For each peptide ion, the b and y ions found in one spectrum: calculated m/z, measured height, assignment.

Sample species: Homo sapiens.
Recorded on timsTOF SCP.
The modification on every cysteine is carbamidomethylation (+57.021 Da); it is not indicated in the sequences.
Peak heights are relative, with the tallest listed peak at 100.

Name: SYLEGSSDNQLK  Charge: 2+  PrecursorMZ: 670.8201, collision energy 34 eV
251.103 70 (b2)
260.197 55 (y2)
364.187 97 (b3)
493.229 47 (b4)
502.298 37 (y4)
617.325 71 (y5)
704.357 50 (y6)
724.315 100 (b7)
791.389 29 (y7)
848.411 85 (y8)
977.453 57 (y9)
1090.537 48 (y10)

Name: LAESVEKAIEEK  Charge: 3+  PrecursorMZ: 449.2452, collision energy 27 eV
276.155 30 (y2)
405.198 15 (y3)
414.727 66 (b8^2)
423.732 95 (y7^2)
516.782 100 (y9^2)
518.282 46 (y4)
589.319 50 (y5)
616.822 93 (y11^2)
717.414 38 (y6)
757.409 59 (b7)
828.446 72 (b8)
846.457 75 (y7)
945.525 31 (y8)
1032.557 22 (y9)

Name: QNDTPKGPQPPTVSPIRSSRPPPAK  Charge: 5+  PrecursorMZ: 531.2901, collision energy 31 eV
412.255 22 (y4)
498.291 57 (y9^2)
509.308 35 (y5)
603.359 58 (y11^2)
646.875 49 (y12^2)
696.410 48 (y13^2)
724.362 11 (b14^2)
746.933 52 (y14^2)
795.460 37 (y15^2)
838.405 28 (b8)
839.473 29 (y8)
843.986 100 (y16^2)

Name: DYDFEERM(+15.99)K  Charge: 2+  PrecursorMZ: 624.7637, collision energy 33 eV
279.098 100 (b2)
394.124 16 (b3)
450.249 87 (y3)
541.193 77 (b4)
579.292 100 (y4)
708.334 59 (y5)
855.403 52 (y6)
970.430 82 (y7)

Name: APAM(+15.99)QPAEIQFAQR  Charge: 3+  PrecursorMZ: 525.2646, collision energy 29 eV
374.215 87 (y3)
515.228 97 (b5)
521.283 89 (y4)
649.342 100 (y5)
683.318 26 (b7)
812.361 74 (b8)
891.468 61 (y7)